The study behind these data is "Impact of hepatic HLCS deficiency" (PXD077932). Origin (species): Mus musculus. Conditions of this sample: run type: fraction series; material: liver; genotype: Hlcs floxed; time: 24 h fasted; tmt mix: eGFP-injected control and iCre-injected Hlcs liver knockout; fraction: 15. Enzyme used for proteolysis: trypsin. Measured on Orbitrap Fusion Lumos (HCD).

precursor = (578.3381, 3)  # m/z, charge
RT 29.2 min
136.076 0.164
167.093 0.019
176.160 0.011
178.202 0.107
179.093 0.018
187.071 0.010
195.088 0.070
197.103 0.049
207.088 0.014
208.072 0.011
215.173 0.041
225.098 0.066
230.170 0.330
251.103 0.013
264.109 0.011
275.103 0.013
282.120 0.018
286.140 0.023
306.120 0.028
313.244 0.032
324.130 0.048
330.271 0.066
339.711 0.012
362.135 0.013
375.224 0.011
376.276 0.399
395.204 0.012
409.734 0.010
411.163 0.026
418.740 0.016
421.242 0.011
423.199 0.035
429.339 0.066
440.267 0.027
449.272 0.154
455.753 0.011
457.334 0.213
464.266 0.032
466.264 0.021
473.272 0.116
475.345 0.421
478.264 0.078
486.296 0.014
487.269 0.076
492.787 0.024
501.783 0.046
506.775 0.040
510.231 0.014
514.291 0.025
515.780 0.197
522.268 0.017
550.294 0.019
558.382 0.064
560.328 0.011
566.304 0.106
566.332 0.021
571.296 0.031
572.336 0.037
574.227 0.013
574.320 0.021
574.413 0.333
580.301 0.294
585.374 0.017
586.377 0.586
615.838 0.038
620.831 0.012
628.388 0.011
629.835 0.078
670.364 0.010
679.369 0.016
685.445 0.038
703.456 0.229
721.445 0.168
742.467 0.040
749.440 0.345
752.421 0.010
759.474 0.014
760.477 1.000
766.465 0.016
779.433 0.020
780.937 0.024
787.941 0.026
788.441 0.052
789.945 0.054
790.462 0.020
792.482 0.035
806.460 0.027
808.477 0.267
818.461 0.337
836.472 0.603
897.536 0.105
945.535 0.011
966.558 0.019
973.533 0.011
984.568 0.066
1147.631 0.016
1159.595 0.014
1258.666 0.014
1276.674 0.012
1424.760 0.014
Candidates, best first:
* K[TMT6plex]VEYSHGEVVK[TMT6plex], 65%
* [TMT6plex]-KVEYSHGEVVK[TMT6plex], 30%
The fragments leave the site open.
Organism: Mus musculus; Observed mass: 1731.992 Da
What each peak is for the leading candidate:
- y1+, 376.276
- y2+, 475.345
- y3+, 574.413
- y4+, 703.456
- y5+, 760.477
- y6+, 897.536
- y6++, 449.272
- y7+, 984.568
- y7++, 492.787
- y8+, 1147.631
- y8++, 574.320
- y9+, 1276.674
- b2+, 457.334
- b3+, 586.377
- b4+, 749.440
- b4++, 375.224
- b5+, 836.472
- b5++, 418.740
- b6+, 973.533
- b6++, 487.269
- b7++, 515.780
- b8+, 1159.595
- b8++, 580.301
- b9+, 1258.666
- b9++, 629.835
- b10++, 679.369
- y4-H2O+, 685.445
- y5-H2O+, 742.467
- y6-H2O++, 440.267
- y7-H2O+, 966.558
- b5-H2O+, 818.461
- b5-H2O++, 409.734
- b6-H2O++, 478.264
- b7-H2O++, 506.775
- b8-H2O++, 571.296
- b9-H2O++, 620.831
- b10-H2O++, 670.364
- a1+, 330.271
- a2+, 429.339
- a3+, 558.382
- a4+, 721.445
- a5+, 808.477
- a6+, 945.535
- precursor-H2O+++, 572.336
- internal HG-CO, 167.093
- internal GE, 187.071
- internal HG, 195.088
- internal SH-CO, 197.103
- internal SH-H2O, 207.088
- internal SH, 225.098
- internal YS, 251.103
- internal SHG-H2O, 264.109
- internal SHG, 282.120
- internal GEV, 286.140
- internal HGE-H2O, 306.120
- internal HGE, 324.130
- internal SHGE, 411.163
- internal HGEV, 423.199
- immonium Y, 136.076
- cleaved tag, 230.170